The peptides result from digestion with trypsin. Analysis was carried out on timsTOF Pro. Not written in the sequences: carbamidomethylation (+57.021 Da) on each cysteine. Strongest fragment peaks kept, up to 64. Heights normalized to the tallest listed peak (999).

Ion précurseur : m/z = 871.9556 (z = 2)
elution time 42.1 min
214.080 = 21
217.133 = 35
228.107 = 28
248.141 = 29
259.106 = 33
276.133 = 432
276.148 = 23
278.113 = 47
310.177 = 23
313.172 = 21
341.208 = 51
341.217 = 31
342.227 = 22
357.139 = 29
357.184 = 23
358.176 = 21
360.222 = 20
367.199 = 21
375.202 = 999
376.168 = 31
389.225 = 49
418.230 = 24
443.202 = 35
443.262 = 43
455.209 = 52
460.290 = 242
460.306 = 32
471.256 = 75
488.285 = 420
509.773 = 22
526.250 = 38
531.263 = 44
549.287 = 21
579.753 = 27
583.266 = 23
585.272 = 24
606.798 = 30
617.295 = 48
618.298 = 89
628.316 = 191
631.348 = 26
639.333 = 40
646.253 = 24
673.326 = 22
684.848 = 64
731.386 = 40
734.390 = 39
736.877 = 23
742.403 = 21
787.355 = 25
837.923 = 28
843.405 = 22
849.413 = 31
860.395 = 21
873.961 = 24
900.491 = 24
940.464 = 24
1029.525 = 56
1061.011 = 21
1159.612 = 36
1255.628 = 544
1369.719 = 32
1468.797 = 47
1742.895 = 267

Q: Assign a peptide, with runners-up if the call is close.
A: FQVLPEEVALSYGYK - secure, 99%

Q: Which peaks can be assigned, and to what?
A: 248.14 -> a2+, 259.11 -> b2-NH3+, 276.13 -> b2+, 310.18 -> y2+, 341.22 -> int. QVL, 358.18 -> b3-NH3+, 367.20 -> y3+, 375.20 -> b3+, 460.29 -> a4+, 471.26 -> b4-NH3+, 488.29 -> b4+, 526.25 -> int. PEEVA, 617.30 -> y5+, 628.32 -> y11++, 639.33 -> int. PEEVAL, 684.85 -> y12++, 734.39 -> y13++, 900.49 -> y8+, 1029.53 -> y9+, 1255.63 -> y11+, 1742.90 -> precursor+

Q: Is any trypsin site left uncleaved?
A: Missed cleavages: none.

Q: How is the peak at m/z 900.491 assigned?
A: The peak at m/z 900.491 is y8+: the last 8 residues (VALSYGYK), charge 1+.

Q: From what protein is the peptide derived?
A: TonB-dependent outer membrane receptor (CCNA_02106, A0A0H3C874), residues 137 to 151.